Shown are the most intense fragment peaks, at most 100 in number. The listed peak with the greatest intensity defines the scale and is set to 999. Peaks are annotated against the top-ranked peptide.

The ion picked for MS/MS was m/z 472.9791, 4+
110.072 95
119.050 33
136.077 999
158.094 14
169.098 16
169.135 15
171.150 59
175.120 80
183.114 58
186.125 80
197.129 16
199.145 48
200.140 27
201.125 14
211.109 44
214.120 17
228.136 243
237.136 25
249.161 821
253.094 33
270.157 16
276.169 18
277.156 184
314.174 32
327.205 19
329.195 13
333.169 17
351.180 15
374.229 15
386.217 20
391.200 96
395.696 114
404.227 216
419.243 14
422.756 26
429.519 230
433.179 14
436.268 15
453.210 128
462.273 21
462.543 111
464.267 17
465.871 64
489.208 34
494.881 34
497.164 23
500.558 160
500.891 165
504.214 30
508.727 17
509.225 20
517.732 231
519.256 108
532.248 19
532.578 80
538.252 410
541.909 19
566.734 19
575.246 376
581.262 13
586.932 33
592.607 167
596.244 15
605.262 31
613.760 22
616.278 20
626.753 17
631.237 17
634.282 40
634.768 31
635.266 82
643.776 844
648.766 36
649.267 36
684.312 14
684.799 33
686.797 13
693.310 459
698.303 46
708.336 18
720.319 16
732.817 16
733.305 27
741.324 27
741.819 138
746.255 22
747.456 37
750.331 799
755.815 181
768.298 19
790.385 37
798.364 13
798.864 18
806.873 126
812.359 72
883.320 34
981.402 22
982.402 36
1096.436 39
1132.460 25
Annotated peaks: y1 175.12, y2 276.17, y3 404.23, y4 519.26, y5 634.28, y6 790.39, y6 2+ 395.70, y7 2+ 453.21, y8 2+ 517.73, y9 2+ 575.25, y10 2+ 643.78, y10 3+ 429.52, y11 2+ 693.31, y11 3+ 462.54, y12 2+ 750.33, y12 3+ 500.56, y13 2+ 806.87, y13 3+ 538.25, y14 3+ 592.61, b2 277.16, y1-NH3 158.09, y3-H2O 386.22, y5-H2O 616.28, y8-H2O 2+ 508.73, y9-NH3 1132.46, y9-NH3 2+ 566.73, y10-H2O 2+ 634.77, y10-NH3 2+ 635.27, y11-NH3 2+ 684.80, y12-H2O 2+ 741.32, y12-NH3 2+ 741.82, b13-H2O 2+ 798.36, a2 249.16, int. NV-CO 186.13, int. LN-CO 200.14, int. NV 214.12, int. LN 228.14, int. VH 237.14, int. HD 253.09, int. LNV 327.21, int. NVH 351.18, int. YLN 391.20, int. LNVH 464.27, int. HDED 497.16, immonium H 110.07, immonium Y 136.08, y12 3+ isotope 500.89, y8-H2O 2+ isotope 509.23, b13-H2O 2+ isotope 798.86
Ranking: {"LYLNVHDEDRDDQTR": 0.99}
Molecular formula: C78H121N25O30
Theoretical neutral mass: 1887.8711 Da
Mass error: +8.6 ppm
Matched intensity: 83%
Backbone bonds with an ion: 14 of 14
Protein match: Cytoplasmic dynein 1 light intermediate chain 1 (DYNC1LI1, Q9Y6G9)
Position in protein: 102-116
Taxon: Homo sapiens
Neutral mass: 1887.887 Da
Stretches of unproven order: none

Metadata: The biological source of the sample is Homo sapiens. Tandem mass spectra were obtained by HCD.